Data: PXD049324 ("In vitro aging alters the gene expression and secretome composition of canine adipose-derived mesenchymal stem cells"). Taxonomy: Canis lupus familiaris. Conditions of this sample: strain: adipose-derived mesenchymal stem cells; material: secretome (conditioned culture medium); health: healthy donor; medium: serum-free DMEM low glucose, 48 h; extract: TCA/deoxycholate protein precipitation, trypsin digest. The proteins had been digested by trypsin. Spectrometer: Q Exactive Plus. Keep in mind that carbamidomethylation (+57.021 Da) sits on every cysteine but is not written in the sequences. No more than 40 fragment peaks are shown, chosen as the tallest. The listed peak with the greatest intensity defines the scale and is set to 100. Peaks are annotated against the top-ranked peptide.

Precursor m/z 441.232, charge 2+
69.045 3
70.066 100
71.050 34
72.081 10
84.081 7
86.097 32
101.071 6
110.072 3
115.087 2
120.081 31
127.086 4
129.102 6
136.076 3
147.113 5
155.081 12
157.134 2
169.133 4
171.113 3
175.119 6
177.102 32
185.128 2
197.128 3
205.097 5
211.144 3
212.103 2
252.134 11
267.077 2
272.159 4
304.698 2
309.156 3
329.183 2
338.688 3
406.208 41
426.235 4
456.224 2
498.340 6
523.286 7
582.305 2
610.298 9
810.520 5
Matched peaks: imm P 70.066 | imm V 72.081 | imm F 120.081 | internal PG-CO 127.086 | internal PG 155.081 | internal PV-CO 169.133 | a2+ 177.102 | internal PV 197.128 | b2+ 205.097 | internal PGP 252.134 | y3+ 272.159 | internal GPPG 309.156 | y4+ 329.183 | internal PGPPG 406.208 | y5+ 426.235 | b5+ 456.224 | y6+ 523.286 | a7+ 582.305 | b7+ 610.298
Putative peptide: GFPGPPGPVG [low, 55%]